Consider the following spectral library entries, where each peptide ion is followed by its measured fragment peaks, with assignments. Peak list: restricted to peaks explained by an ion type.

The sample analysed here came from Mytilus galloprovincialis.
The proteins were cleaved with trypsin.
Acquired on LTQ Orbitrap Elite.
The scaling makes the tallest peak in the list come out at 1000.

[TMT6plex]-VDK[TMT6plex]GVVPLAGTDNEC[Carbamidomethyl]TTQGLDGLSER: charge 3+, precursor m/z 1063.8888
175.119 | 210 [y1]; 183.149 | 143 [int(PL-CO)]; 211.144 | 89 [int(PL)]; 230.170 | 287 [tag ion]; 301.244 | 64 [a1]
391.193 | 94 [y3]; 444.264 | 152 [b2]; 561.299 | 1000 [y5]; 676.326 | 92 [y6]; 846.433 | 377 [y8]
858.543 | 237 [b4]; 929.618 | 548 [a5]; 957.467 | 80 [y9-NH3]; 957.612 | 597 [b5]; 974.489 | 114 [y9]
1028.688 | 125 [a6]; 1056.684 | 670 [b6]; 1075.540 | 276 [y10]; 1176.582 | 260 [y11]; 1266.812 | 69 [b8]
1336.615 | 271 [y12]; 1465.654 | 103 [y13]; 1562.663 | 55 [y14-NH3]; 1579.705 | 248 [y14]; 1694.709 | 71 [y15]
Match confidence: confident, 99%

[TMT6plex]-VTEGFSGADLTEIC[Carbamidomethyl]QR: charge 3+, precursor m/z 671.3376
120.081 | 772 [imm. F]; 175.119 | 184 [y1]; 230.170 | 231 [tag ion]; 231.098 | 133 [int(TE)]; 286.151 | 142 [y2-NH3]
329.240 | 184 [b1]; 430.286 | 208 [b2]; 559.329 | 343 [b3]; 576.294 | 260 [y4]; 598.341 | 111 [b4-H2O]
616.349 | 1000 [b4]; 705.337 | 265 [y5]; 735.428 | 226 [a5]; 763.423 | 311 [b5]; 806.380 | 574 [y6]
850.450 | 152 [b6]; 907.476 | 166 [b7]; 1034.490 | 272 [y8]; 1093.537 | 505 [b9]
Match confidence: confident, 99%

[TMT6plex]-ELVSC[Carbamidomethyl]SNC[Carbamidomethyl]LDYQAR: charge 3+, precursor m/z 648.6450
133.043 | 607 [imm. C(cam)]; 136.076 | 860 [imm. Y]; 158.092 | 368 [y1-NH3]; 175.119 | 489 [y1]; 230.170 | 667 [tag ion]
359.213 | 468 [b1]; 472.296 | 1000 [b2]; 537.277 | 444 [y4]; 571.366 | 746 [b3]; 652.303 | 481 [y5]
658.396 | 357 [b4]; 765.390 | 181 [y6]; 818.425 | 251 [b5]
Match confidence: confident, 99%